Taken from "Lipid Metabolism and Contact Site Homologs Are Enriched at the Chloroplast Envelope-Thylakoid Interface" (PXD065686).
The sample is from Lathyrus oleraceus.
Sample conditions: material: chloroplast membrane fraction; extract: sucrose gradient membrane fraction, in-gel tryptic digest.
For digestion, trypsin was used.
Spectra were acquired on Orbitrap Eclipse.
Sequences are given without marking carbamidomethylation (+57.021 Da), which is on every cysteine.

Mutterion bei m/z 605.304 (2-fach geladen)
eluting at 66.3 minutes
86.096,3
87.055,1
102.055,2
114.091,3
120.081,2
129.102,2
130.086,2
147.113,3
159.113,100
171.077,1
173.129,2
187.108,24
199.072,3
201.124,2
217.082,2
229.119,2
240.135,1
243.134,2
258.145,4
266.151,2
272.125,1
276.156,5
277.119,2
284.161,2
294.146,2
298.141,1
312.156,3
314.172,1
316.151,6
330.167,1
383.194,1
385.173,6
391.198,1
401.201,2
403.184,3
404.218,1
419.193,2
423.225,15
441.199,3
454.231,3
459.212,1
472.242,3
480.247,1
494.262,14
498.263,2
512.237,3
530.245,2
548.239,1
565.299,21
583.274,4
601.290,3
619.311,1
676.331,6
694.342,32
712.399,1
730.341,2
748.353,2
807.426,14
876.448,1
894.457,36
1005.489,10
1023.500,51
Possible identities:
- SVESIEAAFEK: 0.99
PTMs: none
Calculated mass: 1208.5925 Da
Explained intensity: 90%
Backbone bonds with an ion: 9 of 10
Taxon: Pisum sativum
Order not fixed by the main ion series: S1-V2
Fragment matches:
| m/z | ion |
|---|---|
| 147.113 | y1 |
| 276.156 | y2 |
| 423.225 | y3 |
| 494.262 | y4 |
| 565.299 | y5 |
| 694.342 | y6 |
| 807.426 | y7 |
| 404.218 | y7^2+ |
| 894.457 | y8 |
| 1023.500 | y9 |
| 187.108 | b2 |
| 316.151 | b3 |
| 403.184 | b4 |
| 129.102 | y1-H2O |
| 130.086 | y1-NH3 |
| 258.145 | y2-H2O |
| 676.331 | y6-H2O |
| 876.448 | y8-H2O |
| 1005.489 | y9-H2O |
| 298.141 | b3-H2O |
| 385.173 | b4-H2O |
| 159.113 | a2 |
| 173.129 | internal SI-CO |
| 199.072 | internal ES-H2O |
| 201.124 | internal SI |
| 217.082 | internal ES |
| 229.119 | internal VE |
| 243.134 | internal IE |
| 272.125 | internal EAA |
| 277.119 | internal FE |
| 312.156 | internal ESI-H2O |
| 314.172 | internal IEA |
| 330.167 | internal ESI |
| 401.201 | internal SIEA |
| 419.193 | internal EAAF |
| 459.212 | internal ESIE |
| 86.096 | immonium L/I |
| 102.055 | immonium E |
| 120.081 | immonium F |